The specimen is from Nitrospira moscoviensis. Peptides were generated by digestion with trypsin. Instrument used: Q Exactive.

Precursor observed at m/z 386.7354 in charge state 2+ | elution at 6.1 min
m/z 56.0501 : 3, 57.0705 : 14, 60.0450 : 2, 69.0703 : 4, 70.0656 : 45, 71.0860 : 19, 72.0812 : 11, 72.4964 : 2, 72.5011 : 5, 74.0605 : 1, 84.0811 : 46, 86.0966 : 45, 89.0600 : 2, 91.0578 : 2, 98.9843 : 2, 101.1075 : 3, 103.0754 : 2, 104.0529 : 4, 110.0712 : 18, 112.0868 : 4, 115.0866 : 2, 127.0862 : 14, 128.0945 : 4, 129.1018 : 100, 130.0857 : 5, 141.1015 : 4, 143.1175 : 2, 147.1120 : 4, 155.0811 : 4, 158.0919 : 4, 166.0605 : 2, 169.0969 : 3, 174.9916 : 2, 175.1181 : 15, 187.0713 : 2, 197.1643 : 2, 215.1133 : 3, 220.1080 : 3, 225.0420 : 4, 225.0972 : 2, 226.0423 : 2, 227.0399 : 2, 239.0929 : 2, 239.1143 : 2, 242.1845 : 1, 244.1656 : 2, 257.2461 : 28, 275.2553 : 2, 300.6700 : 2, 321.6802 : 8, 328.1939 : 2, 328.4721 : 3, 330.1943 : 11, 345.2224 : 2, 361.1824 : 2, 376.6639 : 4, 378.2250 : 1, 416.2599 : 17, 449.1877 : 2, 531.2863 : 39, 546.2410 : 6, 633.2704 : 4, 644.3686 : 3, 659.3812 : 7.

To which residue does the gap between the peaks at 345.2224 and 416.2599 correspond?
Gap of 71.0375 observed, consistent with residue mass 71.0371 for alanine (A).

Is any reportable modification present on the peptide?
No, nothing to report.

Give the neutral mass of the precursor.
Neutral mass = 2 × (m/z − 1.00728) = 771.456 Da.

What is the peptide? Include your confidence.
- IKDALGR 85%

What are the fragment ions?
[(84.08, "immonium K-17"), (86.10, "immonium L/I"), (101.11, "immonium K"), (112.09, "immonium R-17"), (158.09, "y1-17"), (175.12, "y1"), (215.11, "y2-17"), (242.18, "b2"), (321.68, "y6-17(2+)"), (328.19, "y3-17"), (330.19, "y6(2+)"), (345.22, "y3"), (378.23, "precursor-17(2+)"), (416.26, "y4"), (531.29, "y5"), (659.38, "y6")]